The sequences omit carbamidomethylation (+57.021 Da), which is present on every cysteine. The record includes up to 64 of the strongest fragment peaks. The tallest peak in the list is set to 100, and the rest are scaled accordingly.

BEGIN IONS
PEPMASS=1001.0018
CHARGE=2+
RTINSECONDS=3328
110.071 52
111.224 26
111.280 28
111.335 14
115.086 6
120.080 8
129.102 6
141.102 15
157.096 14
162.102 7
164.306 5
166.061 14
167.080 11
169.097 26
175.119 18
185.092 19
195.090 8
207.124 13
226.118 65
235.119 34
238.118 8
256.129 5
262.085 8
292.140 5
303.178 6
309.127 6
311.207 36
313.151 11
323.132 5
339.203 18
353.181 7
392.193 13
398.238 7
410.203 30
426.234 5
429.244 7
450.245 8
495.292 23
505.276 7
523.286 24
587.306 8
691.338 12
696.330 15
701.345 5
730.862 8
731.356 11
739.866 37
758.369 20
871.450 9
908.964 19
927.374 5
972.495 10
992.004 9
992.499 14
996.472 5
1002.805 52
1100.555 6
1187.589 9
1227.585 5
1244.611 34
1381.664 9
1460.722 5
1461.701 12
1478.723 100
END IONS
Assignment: PSPAGIPHGSQTIGNHFQR
P(correct): 99%
Runners-up: -
PTMs: none | Formula: C87H133N29O26 | Share of listed intensity explained: 75% | Protein: AT-rich interactive domain-containing protein 2 (ARID2, Q68CP9) | Protein positions: 634-652 | Neutral mass: 1999.989 Da
Fragment ions: 110.071 (imm H), 120.080 (imm F), 141.102 (PA-CO internal), 157.096 (a(2)), 167.080 (b(2)-H2O), 169.097 (PA internal), 175.119 (y(1)), 185.092 (b(2)), 207.124 (PH-CO internal), 226.118 (PAG internal), 235.119 (PH internal), 238.118 (SPA-H2O internal), 256.129 (SPA internal), 292.140 (PHG internal), 303.178 (y(2)), 313.151 (SPAG internal), 339.203 (PAGI internal), 353.181 (b(4)), 392.193 (b(5)-H2O), 410.203 (b(5)), 450.245 (y(3)), 495.292 (a(6)), 505.276 (b(6)-H2O), 523.286 (b(6)), 587.306 (y(4)), 691.338 (y(12)++), 701.345 (y(5)), 730.862 (y(13)-H2O++), 731.356 (y(13)-NH3++), 739.866 (y(13)++), 758.369 (y(6)), 871.450 (y(7)), 908.964 (y(17)++), 972.495 (y(8)), 992.004 (precursor-H2O++), 992.499 (precursor-NH3++), 1100.555 (y(9)), 1187.589 (y(10)), 1227.585 (y(11)-NH3), 1244.611 (y(11)), 1381.664 (y(12)), 1460.722 (y(13)-H2O), 1461.701 (y(13)-NH3), 1478.723 (y(13))

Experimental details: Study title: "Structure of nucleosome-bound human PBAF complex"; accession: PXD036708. Biological source: Homo sapiens. Sample details: strain: Expi293F; material: purified recombinant PBAF complex bound to acetylated nucleosome; treatment: DSS cross-linking with ADP-BeF3. Peptides were produced with trypsin as the protease. How were the spectra acquired? On Q Exactive, using HCD.